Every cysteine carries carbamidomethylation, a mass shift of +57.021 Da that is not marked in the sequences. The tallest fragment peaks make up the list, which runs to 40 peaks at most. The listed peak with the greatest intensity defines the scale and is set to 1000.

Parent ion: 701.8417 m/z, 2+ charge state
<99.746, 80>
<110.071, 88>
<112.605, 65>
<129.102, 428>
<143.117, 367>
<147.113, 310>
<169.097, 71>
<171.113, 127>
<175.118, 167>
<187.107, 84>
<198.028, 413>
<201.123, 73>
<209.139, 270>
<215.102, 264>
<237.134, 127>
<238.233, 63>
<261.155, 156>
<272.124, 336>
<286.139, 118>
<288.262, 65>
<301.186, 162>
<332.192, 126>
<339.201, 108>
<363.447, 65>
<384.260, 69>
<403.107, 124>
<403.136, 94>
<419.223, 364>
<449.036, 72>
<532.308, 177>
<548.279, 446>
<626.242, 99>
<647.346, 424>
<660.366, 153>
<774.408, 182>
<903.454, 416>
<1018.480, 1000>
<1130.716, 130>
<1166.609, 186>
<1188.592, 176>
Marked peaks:
147.11 y_1
261.16 y_2
332.19 y_3
419.22 y_4
532.31 y_5
660.37 y_7
774.41 y_8
903.45 y_9
1018.48 y_10
1188.59 y_12
215.10 b_2
272.12 b_3
129.10 y_1-H2O
187.11 a_2
143.12 int. GL-CO
171.11 int. GL
201.12 int. LS
286.14 int. DGL
Assignment: VDGLDENGALSANK
Confidence: 0.99
Modifications: none; Molecular formula: C57H95N17O24

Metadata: Sampled organism(s): Schistosoma mansoni. Recorded for this sample: material: esophageal fragment of adult worm; time: adult, 45 days after mouse infection. For digestion, trypsin was used. Instrument | Q Exactive HF.